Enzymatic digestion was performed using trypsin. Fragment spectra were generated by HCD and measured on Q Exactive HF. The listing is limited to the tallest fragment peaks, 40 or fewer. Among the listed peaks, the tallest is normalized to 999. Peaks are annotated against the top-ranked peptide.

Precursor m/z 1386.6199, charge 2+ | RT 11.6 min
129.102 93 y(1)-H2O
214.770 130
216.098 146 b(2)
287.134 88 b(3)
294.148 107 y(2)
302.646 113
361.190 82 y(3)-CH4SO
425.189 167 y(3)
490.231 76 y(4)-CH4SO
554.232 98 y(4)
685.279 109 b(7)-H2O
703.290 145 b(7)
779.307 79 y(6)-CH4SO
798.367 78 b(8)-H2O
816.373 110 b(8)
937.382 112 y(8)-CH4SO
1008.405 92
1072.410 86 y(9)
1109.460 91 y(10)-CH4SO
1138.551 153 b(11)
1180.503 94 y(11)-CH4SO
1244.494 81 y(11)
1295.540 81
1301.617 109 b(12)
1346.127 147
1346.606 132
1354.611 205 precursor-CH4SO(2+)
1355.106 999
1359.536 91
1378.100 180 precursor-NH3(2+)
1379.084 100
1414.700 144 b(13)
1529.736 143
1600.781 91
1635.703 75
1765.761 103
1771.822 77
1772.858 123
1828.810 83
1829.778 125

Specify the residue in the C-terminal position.
Lysine, written K.

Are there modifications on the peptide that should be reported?
Yes. Modification entry: carbamidomethylation on C20 and oxidation on M24.

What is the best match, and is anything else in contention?
SQAETGEIKGHYLNATAGTC(cam)EEMM(ox)K
Confidence: fairly confident
Alternatives: SQAETGEIKGHYLNATAGTC(cam)EEM(ox)MK [doubtful]
The doubt is over which residue is modified.

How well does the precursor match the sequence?
Against the calculated m/z of 1386.6173, the error is +1.9 ppm.

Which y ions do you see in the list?
y2, y3, y4, y9 and y11.